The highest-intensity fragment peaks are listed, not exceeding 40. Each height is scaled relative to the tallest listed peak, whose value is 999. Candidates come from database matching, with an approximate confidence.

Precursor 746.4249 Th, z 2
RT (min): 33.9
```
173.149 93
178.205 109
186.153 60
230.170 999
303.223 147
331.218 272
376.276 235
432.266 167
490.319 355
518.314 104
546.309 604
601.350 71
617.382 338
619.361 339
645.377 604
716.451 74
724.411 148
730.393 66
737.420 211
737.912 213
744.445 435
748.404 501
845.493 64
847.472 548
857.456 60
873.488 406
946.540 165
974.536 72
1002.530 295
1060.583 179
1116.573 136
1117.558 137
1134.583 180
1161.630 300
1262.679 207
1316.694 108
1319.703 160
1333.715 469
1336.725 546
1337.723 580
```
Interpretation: [TMT6plex]-TTNVVEENK[TMT6plex]
How sure: high, 99%
Other candidates: none in contention
Calculated monoisotopic mass: 1490.8346 Da
Mass error: +0.4 ppm
Bonds covered: 8 of 8
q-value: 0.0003
Protein: High mobility group nucleosome-binding domain-containing protein 5 (Hmgn5, Q9JL35)
Residues: 45-53
Observed mass: 1490.835 Da
Peak annotations: 376.276 [y1] | 490.319 [y2] | 619.361 [y3] | 748.404 [y4] | 847.472 [y5] | 946.540 [y6] | 1060.583 [y7] | 1161.630 [y8] | 331.218 [b1] | 432.266 [b2] | 546.309 [b3] | 645.377 [b4] | 744.445 [b5] | 873.488 [b6] | 1002.530 [b7] | 1116.573 [b8] | 601.350 [y3-H2O] | 730.393 [y4-H2O] | 303.223 [a1] | 518.314 [a3] | 617.382 [a4] | 716.451 [a5] | 845.493 [a6] | 974.536 [a7] | 737.420 [prec-H2O++] | 737.912 [prec-NH3++] | 230.170 [whole tag]

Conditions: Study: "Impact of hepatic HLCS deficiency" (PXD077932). Sample origin: Mus musculus. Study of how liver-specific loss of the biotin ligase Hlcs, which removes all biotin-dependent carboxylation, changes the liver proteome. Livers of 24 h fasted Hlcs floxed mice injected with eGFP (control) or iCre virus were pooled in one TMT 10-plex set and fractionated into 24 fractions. Digested with trypsin. For these measurements the instrument was Orbitrap Fusion Lumos and fragmentation was done by HCD.